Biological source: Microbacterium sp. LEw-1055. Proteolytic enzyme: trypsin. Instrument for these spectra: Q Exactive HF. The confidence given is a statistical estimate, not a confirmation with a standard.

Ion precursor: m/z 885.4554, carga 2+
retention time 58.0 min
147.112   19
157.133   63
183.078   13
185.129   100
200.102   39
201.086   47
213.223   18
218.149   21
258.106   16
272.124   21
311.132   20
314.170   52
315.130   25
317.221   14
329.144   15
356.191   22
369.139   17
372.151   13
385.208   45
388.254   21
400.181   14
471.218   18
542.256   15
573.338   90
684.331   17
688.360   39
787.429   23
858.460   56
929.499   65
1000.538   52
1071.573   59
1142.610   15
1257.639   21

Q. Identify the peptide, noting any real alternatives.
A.
1. LAEAQDAAAAAVDGGAAVAK: confident, 99%

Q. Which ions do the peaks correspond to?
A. [(147.112, "y(1)"), (157.133, "a(2)"), (183.078, "internal AE-H2O"), (185.129, "b(2)"), (200.102, "internal AQ"), (201.086, "internal AE"), (218.149, "y(2)"), (258.106, "internal DAA"), (272.124, "internal AEA"), (311.132, "internal EAQ-H2O"), (314.170, "b(3)"), (315.130, "internal AQD"), (317.221, "y(3)"), (329.144, "internal EAQ"), (385.208, "b(4)"), (388.254, "y(4)"), (400.181, "internal AEAQ"), (573.338, "y(7)"), (688.360, "y(8)"), (787.429, "y(9)"), (858.460, "y(10)"), (929.499, "y(11)"), (1000.538, "y(12)"), (1071.573, "y(13)"), (1142.610, "y(14)"), (1257.639, "y(15)")]

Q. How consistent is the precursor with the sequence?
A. Compared with the calculated m/z (885.4550), the error amounts to +0.4 ppm.

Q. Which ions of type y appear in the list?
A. y1, y2, y3, y4, y7, y8, y9, y10, y11, y12, y13, y14 and y15.